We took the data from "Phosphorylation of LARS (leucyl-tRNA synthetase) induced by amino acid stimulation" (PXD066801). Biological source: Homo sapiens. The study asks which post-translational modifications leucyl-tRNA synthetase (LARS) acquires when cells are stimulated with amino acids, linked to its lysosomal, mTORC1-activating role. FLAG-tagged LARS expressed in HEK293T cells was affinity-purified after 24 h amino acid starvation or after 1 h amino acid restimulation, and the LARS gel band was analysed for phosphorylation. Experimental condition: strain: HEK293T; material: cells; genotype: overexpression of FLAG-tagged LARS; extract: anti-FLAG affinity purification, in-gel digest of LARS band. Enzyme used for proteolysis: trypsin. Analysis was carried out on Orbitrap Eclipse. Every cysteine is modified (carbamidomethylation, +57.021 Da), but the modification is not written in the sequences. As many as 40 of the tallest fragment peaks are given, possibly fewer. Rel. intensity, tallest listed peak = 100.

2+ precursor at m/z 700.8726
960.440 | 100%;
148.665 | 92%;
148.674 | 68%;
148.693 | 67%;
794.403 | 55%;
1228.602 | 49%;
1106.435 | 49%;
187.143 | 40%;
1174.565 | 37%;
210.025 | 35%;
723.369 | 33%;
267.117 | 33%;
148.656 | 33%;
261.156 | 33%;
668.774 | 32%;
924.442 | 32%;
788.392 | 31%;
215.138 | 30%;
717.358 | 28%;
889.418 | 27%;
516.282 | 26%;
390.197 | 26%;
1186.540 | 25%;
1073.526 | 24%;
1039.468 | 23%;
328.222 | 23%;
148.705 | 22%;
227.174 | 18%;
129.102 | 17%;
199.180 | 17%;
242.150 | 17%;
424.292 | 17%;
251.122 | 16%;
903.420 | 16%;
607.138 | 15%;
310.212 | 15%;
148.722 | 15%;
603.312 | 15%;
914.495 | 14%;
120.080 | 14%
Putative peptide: LLTIGDANGEIQ[+0.9840]R 75% or LLTIGDAN[+0.9840]GEIQR 20%
Source protein: Histone-arginine methyltransferase CARM1 (CARM1, Q86X55) | Position in protein: 37-49 | Taxon: Homo sapiens | Precursor neutral mass: 1399.731 Da
Annotated peaks (first sequence): y9 = 960.440; y11 = 1174.565; y7 = 788.392; y6 = 717.358; y10 = 1073.526; b3 = 328.222; b2 = 227.174; a2 = 199.180; y8 = 903.420; b3-H2O = 310.212; y5 = 603.312